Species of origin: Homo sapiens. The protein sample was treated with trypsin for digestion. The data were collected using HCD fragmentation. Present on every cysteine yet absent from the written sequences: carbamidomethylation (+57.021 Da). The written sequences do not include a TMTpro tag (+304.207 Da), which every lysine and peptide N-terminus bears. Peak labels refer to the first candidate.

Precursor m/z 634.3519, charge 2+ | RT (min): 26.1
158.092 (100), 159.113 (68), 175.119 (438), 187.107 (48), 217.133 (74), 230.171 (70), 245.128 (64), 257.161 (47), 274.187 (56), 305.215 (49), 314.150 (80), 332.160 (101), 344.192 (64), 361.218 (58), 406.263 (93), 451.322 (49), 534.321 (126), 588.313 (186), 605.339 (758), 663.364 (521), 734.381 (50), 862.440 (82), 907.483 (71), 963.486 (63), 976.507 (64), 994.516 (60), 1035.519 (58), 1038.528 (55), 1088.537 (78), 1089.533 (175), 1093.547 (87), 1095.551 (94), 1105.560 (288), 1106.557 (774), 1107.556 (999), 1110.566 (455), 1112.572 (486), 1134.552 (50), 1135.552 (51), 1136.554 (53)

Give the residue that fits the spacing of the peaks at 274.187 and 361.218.
The step is 87.031; serine (S) has residue mass 87.032 and matches it.

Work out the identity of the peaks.
mz,ion
158.09,y1-NH3
175.12,y1
257.16,y2-NH3
274.19,y2
305.22,tag ion
314.15,internal PFS-H2O
332.16,internal PFS
344.19,y3-NH3
361.22,y3
406.26,b1
534.32,b2
588.31,y5-NH3
605.34,y5
663.36,b3
734.38,y6
862.44,y7
907.48,b5
976.51,b6-H2O
994.52,b6

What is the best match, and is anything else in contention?
TQEPFSVR (prob. 99%)